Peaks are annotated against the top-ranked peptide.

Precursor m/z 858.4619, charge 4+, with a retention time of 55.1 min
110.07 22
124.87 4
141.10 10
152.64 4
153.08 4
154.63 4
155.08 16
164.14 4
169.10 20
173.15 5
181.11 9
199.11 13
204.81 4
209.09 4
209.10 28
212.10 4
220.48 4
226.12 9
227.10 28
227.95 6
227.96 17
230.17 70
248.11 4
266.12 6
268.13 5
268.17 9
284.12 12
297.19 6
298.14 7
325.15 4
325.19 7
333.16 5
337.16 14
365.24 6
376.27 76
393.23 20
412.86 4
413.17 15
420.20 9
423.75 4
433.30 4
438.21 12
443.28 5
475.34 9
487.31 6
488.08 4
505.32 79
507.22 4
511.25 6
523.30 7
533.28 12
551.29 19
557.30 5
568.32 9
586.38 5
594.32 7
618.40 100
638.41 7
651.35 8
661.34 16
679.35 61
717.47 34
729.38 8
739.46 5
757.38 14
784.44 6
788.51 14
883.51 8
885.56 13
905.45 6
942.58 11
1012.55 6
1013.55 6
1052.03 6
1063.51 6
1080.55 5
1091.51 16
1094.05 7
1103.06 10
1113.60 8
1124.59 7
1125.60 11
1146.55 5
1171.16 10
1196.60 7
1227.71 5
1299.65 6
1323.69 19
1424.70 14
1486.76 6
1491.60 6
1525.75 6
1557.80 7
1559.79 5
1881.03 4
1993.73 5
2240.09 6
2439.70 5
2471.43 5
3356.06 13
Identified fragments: 110.07 H immonium; 141.10 internal-PA-28; 155.08 internal-GP; 169.10 internal-PA; 181.11 a2; 199.11 internal-TP; 209.09 internal-PE-18; 209.10 b2; 226.12 internal-QP; 227.10 internal-PE; 230.17 cleaved tag; 248.11 b3-18; 266.12 b3; 268.17 internal-PAV; 284.12 internal-PEG; 298.14 internal-PEA; 325.19 internal-GPAV; 337.16 b4; 376.27 y1; 413.17 internal-PEGE; 420.20 b5-18; 438.21 b5; 443.28 y6(2+); 487.31 y2-18; 505.32 y2; 511.25 internal-PSTGPA; 523.30 a6; 533.28 b6-18; 551.29 b6; 586.38 internal-EK(+229.16)V; 618.40 y3; 651.35 a7; 661.34 b7-18; 679.35 b7; 717.47 y4; 784.44 internal-PEAEK(+229.16); 788.51 y5; 883.51 internal-PEAEK(+229.16)V; 885.56 y6; 905.45 b9; 942.58 y7; 1052.03 b18(2+); 1063.51 a11; 1091.51 b11; 1227.71 y10
Top hit: HAGATLQPEGEPEAEK(+229.16)VETPSTGPAVIEK(+229.16) (prob. 99%)
Calculated monoisotopic mass: 3429.8033 Da | Mass error: +4.4 ppm | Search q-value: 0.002 | Taxon: Drosophila melanogaster

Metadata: Sample: Drosophila melanogaster. The sample: material: embryos; time: 18-24 h after egg laying; extract: anti-HA immunoprecipitation; mixed conditions: BRWD3-HA IP and Oregon-R control IP, 3 replicates each. Proteins were proteolysed with trypsin. Fragmentation by HCD; spectra measured on Orbitrap Fusion.